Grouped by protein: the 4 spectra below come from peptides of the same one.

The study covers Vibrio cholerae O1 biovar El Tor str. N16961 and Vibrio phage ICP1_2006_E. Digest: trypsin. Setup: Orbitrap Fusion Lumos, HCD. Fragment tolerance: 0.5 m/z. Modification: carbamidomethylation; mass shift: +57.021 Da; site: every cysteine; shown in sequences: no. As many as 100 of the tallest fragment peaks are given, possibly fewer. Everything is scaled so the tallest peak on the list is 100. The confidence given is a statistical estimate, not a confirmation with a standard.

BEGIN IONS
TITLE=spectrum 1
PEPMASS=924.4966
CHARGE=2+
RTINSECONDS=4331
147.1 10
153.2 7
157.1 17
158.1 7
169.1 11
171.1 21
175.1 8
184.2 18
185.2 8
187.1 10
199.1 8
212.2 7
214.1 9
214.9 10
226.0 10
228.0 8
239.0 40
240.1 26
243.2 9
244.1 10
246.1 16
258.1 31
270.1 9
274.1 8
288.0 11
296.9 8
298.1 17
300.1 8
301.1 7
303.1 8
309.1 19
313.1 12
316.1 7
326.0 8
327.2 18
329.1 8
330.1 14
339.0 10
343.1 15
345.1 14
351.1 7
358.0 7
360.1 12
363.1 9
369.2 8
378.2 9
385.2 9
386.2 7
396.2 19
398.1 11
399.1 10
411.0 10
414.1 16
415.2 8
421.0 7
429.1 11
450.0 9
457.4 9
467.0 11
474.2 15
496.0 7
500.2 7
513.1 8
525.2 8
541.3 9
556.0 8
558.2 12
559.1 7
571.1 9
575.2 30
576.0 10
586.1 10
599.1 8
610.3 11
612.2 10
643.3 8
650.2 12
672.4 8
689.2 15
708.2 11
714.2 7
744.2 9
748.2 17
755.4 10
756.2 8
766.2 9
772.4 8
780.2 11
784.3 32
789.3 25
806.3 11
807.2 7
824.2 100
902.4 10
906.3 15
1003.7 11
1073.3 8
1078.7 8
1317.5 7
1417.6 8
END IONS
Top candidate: GVTSSVANETITITNNVK
Estimated probability: 0.99
Lower-ranked matches: -
Annotated peaks:
ion	m/z
y1	147.1
y2	246.1
y3	360.1
y4	474.2
y5	575.2
y7	789.3
y8	902.4
y12	1317.5
b2	157.1
b3	258.1
b4	345.1
y2-18	228.0
y3-17	343.1
y5-17	558.2
b5-18	414.1
b6-18	513.1
y5 isotope	576.0

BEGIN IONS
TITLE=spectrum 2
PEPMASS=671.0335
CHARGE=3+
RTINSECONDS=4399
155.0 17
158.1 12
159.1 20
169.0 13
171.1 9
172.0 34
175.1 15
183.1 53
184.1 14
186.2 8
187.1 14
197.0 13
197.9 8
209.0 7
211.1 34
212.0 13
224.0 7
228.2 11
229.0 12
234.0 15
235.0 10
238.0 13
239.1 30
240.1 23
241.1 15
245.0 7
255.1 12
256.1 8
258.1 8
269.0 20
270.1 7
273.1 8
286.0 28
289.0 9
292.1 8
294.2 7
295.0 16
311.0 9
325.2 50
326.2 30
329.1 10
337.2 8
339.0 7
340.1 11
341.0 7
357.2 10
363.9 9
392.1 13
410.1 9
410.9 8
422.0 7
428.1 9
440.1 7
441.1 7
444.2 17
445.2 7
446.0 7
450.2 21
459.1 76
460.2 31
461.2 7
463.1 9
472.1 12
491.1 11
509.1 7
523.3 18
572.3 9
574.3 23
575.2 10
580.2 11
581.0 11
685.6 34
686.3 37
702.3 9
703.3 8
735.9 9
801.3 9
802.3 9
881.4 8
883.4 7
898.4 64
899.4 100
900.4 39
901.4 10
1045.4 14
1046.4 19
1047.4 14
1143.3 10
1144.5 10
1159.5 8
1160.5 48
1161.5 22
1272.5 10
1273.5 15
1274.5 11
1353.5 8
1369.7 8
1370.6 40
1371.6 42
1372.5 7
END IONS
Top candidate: GNNASVVPINFPVKDGINR
Estimated probability: 0.99
Lower-ranked matches: -
Annotated peaks:
ion	m/z
y1	175.1
y2	289.0
y4	459.1
y5	574.3
y6	702.3
y7	801.3
y8	898.4
y9	1045.4
y10	1159.5
y10^2+	580.2
y12	1369.7
y12^2+	685.6
b2	172.0
b3	286.0
b4	357.2
b5	444.2
y4-18	441.1
y8-17	881.4
b2-17	155.0
b3-17	269.0
b4-18	339.0
b4-17	340.1
a3	258.1
a4	329.1
y9^2+ or y14^3+	523.3
y4 isotope	460.2
y5 isotope	575.2

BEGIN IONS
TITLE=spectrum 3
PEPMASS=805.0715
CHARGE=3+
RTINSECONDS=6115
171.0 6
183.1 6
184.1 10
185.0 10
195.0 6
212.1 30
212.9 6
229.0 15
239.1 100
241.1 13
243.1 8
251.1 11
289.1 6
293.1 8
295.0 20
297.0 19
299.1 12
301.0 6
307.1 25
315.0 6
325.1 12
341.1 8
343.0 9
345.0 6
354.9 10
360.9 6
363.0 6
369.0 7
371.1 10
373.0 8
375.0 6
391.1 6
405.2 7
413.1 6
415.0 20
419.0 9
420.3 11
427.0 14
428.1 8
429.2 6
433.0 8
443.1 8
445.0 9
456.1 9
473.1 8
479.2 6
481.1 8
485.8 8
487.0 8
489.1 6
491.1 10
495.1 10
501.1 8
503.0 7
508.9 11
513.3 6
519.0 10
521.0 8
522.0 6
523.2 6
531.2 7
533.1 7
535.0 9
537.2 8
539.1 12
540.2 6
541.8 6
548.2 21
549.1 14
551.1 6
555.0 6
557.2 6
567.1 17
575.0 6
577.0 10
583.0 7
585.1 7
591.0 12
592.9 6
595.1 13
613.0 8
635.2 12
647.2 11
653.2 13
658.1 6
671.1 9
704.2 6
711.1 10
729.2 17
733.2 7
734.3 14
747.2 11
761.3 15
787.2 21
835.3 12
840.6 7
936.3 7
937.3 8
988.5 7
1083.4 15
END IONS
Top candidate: NNNLTFNTSPNIFTTSVGALCK
Estimated probability: 0.99
Lower-ranked matches: -
Annotated peaks:
ion	m/z
y2	307.1
y3	420.3
y4	491.1
y5	548.2
y7	734.3
y8	835.3
y10	1083.4
b2	229.0
b3	343.0
b4	456.1
b5	557.2
y2-18	289.1
y5-17	531.2
b3-18	325.1
a3	315.0

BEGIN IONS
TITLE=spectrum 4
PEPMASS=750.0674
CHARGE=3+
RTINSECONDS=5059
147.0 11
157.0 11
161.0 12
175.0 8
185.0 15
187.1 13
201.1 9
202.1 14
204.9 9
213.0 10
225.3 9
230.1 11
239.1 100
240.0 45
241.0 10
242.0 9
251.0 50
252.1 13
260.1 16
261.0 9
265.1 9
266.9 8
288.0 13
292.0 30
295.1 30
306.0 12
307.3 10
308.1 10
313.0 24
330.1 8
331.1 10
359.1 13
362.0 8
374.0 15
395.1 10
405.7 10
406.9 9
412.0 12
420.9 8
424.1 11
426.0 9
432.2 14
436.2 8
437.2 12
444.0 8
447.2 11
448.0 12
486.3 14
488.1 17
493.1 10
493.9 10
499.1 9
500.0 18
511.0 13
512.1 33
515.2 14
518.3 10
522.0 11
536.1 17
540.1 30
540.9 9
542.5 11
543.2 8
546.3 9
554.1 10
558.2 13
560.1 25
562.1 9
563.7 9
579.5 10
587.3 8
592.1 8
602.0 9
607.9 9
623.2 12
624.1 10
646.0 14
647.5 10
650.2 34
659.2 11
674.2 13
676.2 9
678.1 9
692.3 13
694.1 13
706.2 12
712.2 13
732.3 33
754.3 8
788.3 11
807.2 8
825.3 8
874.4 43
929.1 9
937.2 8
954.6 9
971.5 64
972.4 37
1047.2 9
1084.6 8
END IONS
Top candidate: VTYTLNDEEVIPSQVQTAIK
Estimated probability: 0.99
Lower-ranked matches: -
Annotated peaks:
ion	m/z
y1	147.0
y2	260.1
y3	331.1
y4	432.2
y6	659.2
y6^2+	330.1
y8	874.4
y9	971.5
y10	1084.6
b2	201.1
b6	692.3
b7	807.2
b4-18	447.2
b6-18	674.2
y9 isotope	972.4

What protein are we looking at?
Putative baseplate component (ORF73, F1D195, Vibrio phage).

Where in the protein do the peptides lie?
GNNASVVPINFPVKDGINR (102-120), GVTSSVANETITITNNVK (185-202), NNNLTFNTSPNIFTTSVGALCK (203-224), VTYTLNDEEVIPSQVQTAIK (380-399).

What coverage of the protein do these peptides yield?
Of 473 residues, they cover 79 (17%).